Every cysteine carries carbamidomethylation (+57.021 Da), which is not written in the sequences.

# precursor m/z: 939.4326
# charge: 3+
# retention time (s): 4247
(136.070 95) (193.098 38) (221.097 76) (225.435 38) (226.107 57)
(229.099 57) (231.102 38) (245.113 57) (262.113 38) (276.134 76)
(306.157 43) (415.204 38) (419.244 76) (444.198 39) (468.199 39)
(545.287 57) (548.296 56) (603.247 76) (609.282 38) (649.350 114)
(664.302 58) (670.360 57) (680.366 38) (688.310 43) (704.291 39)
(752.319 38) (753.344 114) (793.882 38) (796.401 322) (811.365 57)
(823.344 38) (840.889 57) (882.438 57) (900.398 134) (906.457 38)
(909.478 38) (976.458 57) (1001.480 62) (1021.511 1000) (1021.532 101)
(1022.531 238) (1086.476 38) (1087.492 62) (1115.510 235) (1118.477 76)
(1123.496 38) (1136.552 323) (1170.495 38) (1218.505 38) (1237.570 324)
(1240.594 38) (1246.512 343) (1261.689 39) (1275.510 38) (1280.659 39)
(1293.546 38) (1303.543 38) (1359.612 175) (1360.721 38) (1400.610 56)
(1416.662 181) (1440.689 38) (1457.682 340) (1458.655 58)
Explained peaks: 306.157 is y2, 419.244 is y3, 548.296 is y4, 796.401 is y6, 1021.511 is y8, 1136.552 is y9, 1237.570 is y10, 1457.682 is y12, 415.204 is b3, 753.344 is b6, 900.398 is b7, 1115.510 is b9, 1246.512 is b10, 1359.612 is b11, 1416.662 is b12, 840.889 is b14^2, 906.457 is y7-H2O, 276.134 is int. QF
Likeliest peptide: LDWSHNFTNMLGYTDPQFTELMR
Confidence: 0.99
Calculated monoisotopic mass: 2815.2734 Da
Precursor mass error: +0.9 ppm
Share of listed intensity explained: 60%
Bonds covered: 14 of 22
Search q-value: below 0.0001
Order not shown by the fragments: L1-W3, S4-N6, T8-N9, P16-Q17, F18-T19, M22-R23

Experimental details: The sample comes from Mus musculus. The digestion used trypsin. The mass spectrometer was TripleTOF 5600.